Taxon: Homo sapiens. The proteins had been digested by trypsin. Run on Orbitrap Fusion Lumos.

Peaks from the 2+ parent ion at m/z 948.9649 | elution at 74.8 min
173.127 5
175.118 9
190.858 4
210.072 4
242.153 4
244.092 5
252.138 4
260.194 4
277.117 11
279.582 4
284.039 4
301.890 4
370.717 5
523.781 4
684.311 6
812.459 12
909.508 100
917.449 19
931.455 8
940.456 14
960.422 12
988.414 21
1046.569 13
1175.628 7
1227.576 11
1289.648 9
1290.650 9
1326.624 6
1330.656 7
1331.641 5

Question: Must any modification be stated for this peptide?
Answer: No.

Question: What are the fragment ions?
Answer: 909.508 is y8; 988.414 is b8; 940.456 is prec-NH3 2+; 1046.569 is y9; 960.422 is a8; 812.459 is y7; 277.117 is b2; 1290.650 is y11 isotope; 1289.648 is y11; 175.118 is y1; 244.092 is internal NE

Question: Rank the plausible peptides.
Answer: FELSMNEHPPQGEILR (secure, 99%)